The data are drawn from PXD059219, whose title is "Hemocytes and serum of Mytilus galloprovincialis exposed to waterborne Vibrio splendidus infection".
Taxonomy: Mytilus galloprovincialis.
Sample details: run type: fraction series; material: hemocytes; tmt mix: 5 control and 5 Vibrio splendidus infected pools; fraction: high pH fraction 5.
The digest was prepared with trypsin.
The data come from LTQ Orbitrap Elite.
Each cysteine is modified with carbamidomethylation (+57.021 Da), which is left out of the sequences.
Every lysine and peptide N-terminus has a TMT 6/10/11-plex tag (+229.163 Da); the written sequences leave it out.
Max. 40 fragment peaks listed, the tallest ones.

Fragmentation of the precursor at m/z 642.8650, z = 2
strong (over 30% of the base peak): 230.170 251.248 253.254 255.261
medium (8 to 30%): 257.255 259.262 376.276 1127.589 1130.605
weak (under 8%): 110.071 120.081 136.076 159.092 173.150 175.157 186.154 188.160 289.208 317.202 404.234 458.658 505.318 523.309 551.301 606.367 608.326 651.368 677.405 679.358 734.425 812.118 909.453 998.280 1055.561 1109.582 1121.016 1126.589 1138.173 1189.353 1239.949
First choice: SSFGATEK (99%)
PTMs: only the fixed ones
Mass error: +2.1 ppm
Intensity explained: 26%
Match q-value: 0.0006
From protein: Uncharacterized protein (MGAL_10B010067, A0A8B6D076)
Position in protein: 239-246
Stretches of unproven order: none
Interpreted peaks: 120.081 [immonium F], 230.170 [whole tag], 289.208 [a(1)], 317.202 [b(1)], 376.276 [y(1)], 404.234 [b(2)], 505.318 [y(2)], 523.309 [a(3)], 551.301 [b(3)], 606.367 [y(3)], 608.326 [b(4)], 651.368 [a(5)], 677.405 [y(4)], 679.358 [b(5)], 734.425 [y(5)], 909.453 [b(7)]